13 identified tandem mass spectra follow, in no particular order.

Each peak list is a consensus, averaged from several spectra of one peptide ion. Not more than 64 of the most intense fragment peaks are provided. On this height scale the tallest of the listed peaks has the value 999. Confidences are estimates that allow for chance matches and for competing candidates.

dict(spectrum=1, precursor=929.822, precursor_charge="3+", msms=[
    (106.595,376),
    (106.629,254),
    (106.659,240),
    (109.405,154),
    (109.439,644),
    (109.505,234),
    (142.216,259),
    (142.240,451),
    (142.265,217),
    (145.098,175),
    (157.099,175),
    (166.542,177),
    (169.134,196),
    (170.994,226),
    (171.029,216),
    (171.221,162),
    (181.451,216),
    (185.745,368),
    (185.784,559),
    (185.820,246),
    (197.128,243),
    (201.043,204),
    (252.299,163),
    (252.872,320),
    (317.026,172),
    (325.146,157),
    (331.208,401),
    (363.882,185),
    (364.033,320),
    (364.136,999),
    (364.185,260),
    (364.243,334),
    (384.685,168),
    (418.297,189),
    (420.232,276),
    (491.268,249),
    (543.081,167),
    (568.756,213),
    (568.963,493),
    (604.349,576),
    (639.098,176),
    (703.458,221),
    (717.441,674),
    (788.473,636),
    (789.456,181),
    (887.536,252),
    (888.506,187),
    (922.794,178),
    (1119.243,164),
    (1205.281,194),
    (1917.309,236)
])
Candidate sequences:
1. [iTRAQ8plex]-DAILAVEGPSPVVVSEGANTMDVGR, 0.90
Assigned peaks: 331.208 [y3] | 568.756 [y11^2] | 420.232 [b1] | 491.268 [b2] | 604.349 [b3] | 717.441 [b4] | 788.473 [b5] | 887.536 [b6]

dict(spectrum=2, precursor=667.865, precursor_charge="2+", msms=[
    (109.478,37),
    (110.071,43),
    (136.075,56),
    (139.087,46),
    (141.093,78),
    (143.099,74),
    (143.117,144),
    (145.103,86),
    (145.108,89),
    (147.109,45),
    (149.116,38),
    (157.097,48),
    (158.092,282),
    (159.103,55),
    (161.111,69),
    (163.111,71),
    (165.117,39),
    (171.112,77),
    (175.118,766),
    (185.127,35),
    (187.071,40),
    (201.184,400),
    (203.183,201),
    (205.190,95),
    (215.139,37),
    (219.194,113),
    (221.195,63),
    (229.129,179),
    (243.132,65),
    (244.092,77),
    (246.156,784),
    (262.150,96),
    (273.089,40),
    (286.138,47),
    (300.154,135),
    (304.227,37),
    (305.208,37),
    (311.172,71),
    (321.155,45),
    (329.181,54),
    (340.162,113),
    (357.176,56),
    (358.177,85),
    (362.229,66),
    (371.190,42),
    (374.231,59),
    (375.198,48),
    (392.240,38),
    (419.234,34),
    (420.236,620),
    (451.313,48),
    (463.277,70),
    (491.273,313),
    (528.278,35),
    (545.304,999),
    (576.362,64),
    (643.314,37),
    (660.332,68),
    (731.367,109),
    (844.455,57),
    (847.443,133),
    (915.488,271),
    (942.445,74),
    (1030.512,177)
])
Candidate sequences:
1. [iTRAQ8plex]-DAIADGIEAR, 0.99
Assigned peaks: 175.118 [y1] | 246.156 [y2] | 375.198 [y3] | 545.304 [y5] | 660.332 [y6] | 731.367 [y7] | 844.455 [y8] | 915.488 [y9] | 420.236 [b1] | 491.273 [b2] | 847.443 [b6] | 158.092 [y1-17] | 229.129 [y2-17] | 528.278 [y5-17] | 392.240 [a1] | 463.277 [a2] | 576.362 [a3] | 143.117 [internal GI-28] | 171.112 [internal GI] | 185.127 [internal AI] | 187.071 [internal AD] | 215.139 [internal IE-28] | 243.132 [internal IE] | 244.092 [internal ADG] | 286.138 [internal DGI] | 300.154 [internal IAD] | 357.176 [internal IADG] | 371.190 [internal AIAD] | 305.208 [whole tag]

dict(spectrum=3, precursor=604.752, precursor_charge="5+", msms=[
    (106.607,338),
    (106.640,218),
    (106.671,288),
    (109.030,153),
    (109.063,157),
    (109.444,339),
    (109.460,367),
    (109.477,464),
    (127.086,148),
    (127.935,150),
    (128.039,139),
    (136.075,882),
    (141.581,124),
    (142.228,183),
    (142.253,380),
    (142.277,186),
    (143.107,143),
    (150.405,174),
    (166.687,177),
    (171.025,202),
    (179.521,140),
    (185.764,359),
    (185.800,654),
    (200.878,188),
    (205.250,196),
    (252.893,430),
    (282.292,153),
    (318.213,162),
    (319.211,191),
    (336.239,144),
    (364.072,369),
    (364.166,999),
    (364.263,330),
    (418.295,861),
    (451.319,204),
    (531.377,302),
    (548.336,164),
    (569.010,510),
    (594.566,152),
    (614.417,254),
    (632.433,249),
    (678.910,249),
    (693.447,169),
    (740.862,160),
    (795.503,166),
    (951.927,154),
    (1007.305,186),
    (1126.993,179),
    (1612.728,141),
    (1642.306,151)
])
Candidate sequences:
1. [iTRAQ8plex]-LITYLENAVQVDPERPVLVDK[iTRAQ8plex], 0.90
Assigned peaks: 451.319 [y1] | 678.910 [y9^2] | 418.295 [b1] | 531.377 [b2] | 632.433 [b3] | 795.503 [b4] | 548.336 [y2-18] | 614.417 [b3-18] | 136.075 [Y immonium]

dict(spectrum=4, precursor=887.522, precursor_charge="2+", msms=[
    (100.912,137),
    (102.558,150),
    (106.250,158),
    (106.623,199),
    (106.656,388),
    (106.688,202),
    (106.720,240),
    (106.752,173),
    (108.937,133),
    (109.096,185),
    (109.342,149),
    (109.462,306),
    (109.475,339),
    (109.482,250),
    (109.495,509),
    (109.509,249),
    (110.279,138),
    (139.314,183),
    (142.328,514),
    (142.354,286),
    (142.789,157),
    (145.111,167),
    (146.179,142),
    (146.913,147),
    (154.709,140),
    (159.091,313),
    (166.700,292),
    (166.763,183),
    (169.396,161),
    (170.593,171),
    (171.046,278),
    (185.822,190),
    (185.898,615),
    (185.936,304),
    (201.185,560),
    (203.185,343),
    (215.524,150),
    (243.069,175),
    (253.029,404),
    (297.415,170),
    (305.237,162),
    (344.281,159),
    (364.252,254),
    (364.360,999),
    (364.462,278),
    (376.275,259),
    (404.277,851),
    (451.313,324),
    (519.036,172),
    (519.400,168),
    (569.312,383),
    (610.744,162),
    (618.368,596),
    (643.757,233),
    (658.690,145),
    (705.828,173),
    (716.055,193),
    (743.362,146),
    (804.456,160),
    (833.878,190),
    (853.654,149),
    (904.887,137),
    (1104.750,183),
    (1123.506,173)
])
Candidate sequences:
1. [iTRAQ8plex]-VVDWLASTFK[iTRAQ8plex], 0.90
Assigned peaks: 451.313 [y1] | 404.277 [b1] | 618.368 [b3] | 804.456 [b4] | 376.275 [a1] | 159.091 [W immonium]

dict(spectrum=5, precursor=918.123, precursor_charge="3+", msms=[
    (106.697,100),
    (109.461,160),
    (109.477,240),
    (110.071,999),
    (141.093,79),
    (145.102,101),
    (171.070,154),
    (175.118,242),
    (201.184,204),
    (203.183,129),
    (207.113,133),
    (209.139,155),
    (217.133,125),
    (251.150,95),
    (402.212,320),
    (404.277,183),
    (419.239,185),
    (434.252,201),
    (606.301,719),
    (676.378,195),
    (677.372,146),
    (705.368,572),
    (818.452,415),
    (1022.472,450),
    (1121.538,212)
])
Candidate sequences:
1. [iTRAQ8plex]-EGDVIVSFDDLHVGC[Carbamidomethyl]EGTVPFR, 0.90
Assigned peaks: 175.118 [y1] | 419.239 [y3] | 676.378 [y6] | 1022.472 [y9] | 1121.538 [y10] | 434.252 [b1] | 606.301 [b3] | 705.368 [b4] | 818.452 [b5] | 402.212 [y3-17] | 677.372 [a4] | 251.150 [internal LH] | 110.071 [H immonium]

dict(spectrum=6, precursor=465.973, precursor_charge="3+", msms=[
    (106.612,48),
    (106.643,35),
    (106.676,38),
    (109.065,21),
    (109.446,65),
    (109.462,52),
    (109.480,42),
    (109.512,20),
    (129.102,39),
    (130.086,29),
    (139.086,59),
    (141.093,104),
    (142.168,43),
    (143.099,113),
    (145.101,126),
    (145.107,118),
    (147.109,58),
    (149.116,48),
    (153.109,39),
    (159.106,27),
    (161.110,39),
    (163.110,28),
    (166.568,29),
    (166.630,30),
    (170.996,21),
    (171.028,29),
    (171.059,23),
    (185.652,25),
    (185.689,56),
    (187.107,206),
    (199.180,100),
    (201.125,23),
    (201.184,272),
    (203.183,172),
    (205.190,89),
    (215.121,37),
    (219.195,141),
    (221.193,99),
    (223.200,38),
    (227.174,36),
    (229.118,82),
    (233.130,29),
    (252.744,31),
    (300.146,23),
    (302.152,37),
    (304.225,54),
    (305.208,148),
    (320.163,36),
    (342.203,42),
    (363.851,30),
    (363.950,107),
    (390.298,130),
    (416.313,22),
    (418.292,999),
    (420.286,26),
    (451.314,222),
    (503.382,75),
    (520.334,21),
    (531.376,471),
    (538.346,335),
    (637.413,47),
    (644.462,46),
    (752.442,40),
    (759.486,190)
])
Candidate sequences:
1. [iTRAQ8plex]-ILIDVSK[iTRAQ8plex], 0.99
Assigned peaks: 451.314 [y1] | 538.346 [y2] | 637.413 [y3] | 752.442 [y4] | 418.292 [b1] | 531.376 [b2] | 644.462 [b3] | 759.486 [b4] | 520.334 [y2-18] | 390.298 [a1] | 503.382 [a2] | 187.107 [internal VS] | 199.180 [internal LI-28] | 201.125 [internal ID-28] | 227.174 [internal LI] | 229.118 [internal ID] | 342.203 [internal LID] | 305.208 [whole tag]

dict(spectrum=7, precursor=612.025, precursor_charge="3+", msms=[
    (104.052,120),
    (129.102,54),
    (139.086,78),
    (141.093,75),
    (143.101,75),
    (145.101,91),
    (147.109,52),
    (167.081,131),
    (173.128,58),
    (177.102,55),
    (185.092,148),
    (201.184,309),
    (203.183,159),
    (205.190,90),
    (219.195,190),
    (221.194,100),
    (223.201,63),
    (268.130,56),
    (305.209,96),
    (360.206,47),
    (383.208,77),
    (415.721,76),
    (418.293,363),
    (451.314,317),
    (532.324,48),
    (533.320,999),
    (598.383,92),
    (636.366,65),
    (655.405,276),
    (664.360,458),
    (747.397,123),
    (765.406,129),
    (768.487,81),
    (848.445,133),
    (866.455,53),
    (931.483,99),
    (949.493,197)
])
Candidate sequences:
1. [iTRAQ8plex]-IDMTTTVLGFK[iTRAQ8plex], 0.99
Assigned peaks: 451.314 [y1] | 598.383 [y2] | 655.405 [y3] | 768.487 [y4] | 418.293 [b1] | 533.320 [b2] | 664.360 [b3] | 765.406 [b4] | 866.455 [b5] | 747.397 [b4-18] | 848.445 [b5-18] | 949.493 [b6-18] | 636.366 [a3] | 104.052 [M immonium] | 305.209 [whole tag]

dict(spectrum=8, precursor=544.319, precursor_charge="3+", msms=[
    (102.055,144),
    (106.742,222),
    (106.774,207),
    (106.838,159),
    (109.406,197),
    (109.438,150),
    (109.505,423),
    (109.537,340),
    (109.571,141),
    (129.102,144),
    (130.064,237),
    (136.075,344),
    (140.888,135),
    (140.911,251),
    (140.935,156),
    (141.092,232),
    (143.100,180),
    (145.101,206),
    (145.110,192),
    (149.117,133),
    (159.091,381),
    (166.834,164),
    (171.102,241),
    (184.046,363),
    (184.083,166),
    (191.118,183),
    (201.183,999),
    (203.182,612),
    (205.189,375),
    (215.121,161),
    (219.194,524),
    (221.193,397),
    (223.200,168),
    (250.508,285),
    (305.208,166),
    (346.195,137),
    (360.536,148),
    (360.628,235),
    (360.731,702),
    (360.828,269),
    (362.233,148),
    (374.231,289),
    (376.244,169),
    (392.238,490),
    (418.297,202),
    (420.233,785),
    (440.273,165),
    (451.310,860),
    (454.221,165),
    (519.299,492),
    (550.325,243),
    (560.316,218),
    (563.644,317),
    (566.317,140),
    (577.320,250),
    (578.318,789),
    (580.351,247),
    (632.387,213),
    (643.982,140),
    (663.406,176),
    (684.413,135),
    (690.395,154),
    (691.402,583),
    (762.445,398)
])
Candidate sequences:
1. [iTRAQ8plex]-SWLAFAAQ[Deamidated]K[iTRAQ8plex], 0.99
Assigned peaks: 451.310 [y1] | 580.351 [y2] | 392.238 [b1] | 578.318 [b2] | 691.402 [b3] | 762.445 [b4] | 560.316 [b2-18] | 550.325 [a2] | 663.406 [a3] | 159.091 [W immonium] | 305.208 [whole tag]

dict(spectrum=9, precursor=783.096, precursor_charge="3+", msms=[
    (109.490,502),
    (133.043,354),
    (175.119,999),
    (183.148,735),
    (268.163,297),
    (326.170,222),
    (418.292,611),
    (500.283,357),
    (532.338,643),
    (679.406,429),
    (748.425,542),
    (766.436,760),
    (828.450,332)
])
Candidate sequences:
1. [iTRAQ8plex]-LNFSPLGAC[Carbamidomethyl]ALAGTGLPIDR, 0.90
Assigned peaks: 175.119 [y1] | 500.283 [y4] | 828.450 [y8] | 418.292 [b1] | 532.338 [b2] | 679.406 [b3] | 766.436 [b4] | 748.425 [b4-18] | 268.163 [internal PLG] | 326.170 [internal PID] | 133.043 [C(cam) immonium]

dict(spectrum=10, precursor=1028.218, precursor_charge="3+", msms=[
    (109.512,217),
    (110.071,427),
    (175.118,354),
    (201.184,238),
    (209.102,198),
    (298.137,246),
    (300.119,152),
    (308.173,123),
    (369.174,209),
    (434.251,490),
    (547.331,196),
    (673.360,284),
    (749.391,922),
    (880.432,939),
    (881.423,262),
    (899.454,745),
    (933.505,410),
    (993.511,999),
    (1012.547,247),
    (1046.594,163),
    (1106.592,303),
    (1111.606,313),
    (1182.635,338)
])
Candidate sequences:
1. [iTRAQ8plex]-ELSDMLLTDTVLQHAVLPEAALGADR, 0.90
Assigned peaks: 175.118 [y1] | 673.360 [y7] | 899.454 [y9] | 1012.547 [y10] | 1111.606 [y11] | 1182.635 [y12] | 434.251 [b1] | 547.331 [b2] | 749.391 [b4] | 880.432 [b5] | 993.511 [b6] | 1106.592 [b7] | 881.423 [y9-18] | 209.102 [internal HA] | 298.137 [internal PEA] | 308.173 [internal HAV] | 369.174 [internal PEAA] | 110.071 [H immonium]

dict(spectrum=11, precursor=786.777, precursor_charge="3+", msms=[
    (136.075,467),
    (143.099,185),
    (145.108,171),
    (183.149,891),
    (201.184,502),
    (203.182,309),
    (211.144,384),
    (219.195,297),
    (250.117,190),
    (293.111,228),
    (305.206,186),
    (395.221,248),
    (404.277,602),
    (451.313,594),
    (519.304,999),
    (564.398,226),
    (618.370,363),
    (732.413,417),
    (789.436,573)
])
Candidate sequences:
1. [iTRAQ8plex]-VDVNGPSTAPIYEFLK[iTRAQ8plex], 0.90
Assigned peaks: 451.313 [y1] | 564.398 [y2] | 404.277 [b1] | 519.304 [b2] | 618.370 [b3] | 732.413 [b4] | 789.436 [b5] | 183.149 [internal PI-28] | 211.144 [internal PI] | 293.111 [internal YE] | 136.075 [Y immonium] | 305.206 [whole tag]

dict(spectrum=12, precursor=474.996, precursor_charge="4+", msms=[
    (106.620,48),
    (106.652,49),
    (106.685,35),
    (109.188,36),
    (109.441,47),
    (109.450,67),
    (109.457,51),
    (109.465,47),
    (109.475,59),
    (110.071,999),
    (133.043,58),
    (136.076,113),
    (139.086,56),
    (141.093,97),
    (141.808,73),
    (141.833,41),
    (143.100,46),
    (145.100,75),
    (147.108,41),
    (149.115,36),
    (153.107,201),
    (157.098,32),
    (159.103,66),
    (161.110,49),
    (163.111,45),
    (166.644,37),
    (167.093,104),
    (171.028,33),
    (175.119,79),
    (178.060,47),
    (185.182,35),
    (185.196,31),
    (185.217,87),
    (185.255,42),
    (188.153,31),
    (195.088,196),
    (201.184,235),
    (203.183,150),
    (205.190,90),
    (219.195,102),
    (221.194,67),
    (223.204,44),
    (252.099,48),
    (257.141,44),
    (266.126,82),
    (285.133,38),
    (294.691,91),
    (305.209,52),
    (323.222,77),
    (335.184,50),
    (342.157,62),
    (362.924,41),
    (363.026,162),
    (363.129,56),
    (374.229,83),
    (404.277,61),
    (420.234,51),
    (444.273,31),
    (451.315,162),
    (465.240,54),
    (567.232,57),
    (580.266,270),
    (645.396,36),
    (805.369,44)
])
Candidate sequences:
1. [iTRAQ8plex]-C[Carbamidomethyl]DPAGHFYGHK[iTRAQ8plex], 0.99
Assigned peaks: 451.315 [y1] | 294.691 [y2^2] | 645.396 [y3] | 465.240 [b1] | 580.266 [b2] | 805.369 [b5] | 266.126 [internal AGH] | 342.157 [internal GHF] | 110.071 [H immonium] | 133.043 [C(cam) immonium] | 136.076 [Y immonium] | 305.209 [whole tag]

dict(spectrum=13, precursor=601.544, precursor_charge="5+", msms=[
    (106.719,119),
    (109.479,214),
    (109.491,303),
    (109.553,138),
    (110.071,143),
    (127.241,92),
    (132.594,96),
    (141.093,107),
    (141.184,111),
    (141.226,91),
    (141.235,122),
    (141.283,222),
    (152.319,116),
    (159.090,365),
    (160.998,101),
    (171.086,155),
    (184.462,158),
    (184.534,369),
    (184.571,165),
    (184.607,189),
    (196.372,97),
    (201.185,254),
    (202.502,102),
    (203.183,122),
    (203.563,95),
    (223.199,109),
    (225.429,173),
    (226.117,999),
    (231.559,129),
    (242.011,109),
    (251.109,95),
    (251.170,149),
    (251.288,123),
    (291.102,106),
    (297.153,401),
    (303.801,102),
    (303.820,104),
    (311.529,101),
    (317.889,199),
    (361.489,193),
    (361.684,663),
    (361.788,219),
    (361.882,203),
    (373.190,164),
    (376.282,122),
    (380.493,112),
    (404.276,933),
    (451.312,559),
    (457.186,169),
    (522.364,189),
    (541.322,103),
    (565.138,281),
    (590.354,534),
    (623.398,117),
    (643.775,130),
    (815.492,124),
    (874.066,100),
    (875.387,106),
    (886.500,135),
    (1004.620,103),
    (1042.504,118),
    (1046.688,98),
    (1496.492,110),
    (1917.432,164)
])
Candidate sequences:
1. [iTRAQ8plex]-VWPQAIPQFLVGHFDILDTAK[iTRAQ8plex], 0.90
Assigned peaks: 451.312 [y1] | 623.398 [y3] | 404.276 [b1] | 590.354 [b2] | 886.500 [b5] | 376.282 [a1] | 297.153 [internal PQA] | 373.190 [internal PQF] | 457.186 [internal GHFD] | 110.071 [H immonium] | 159.090 [W immonium]

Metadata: Species: Arabidopsis thaliana. MS2 fragmentation method: HCD.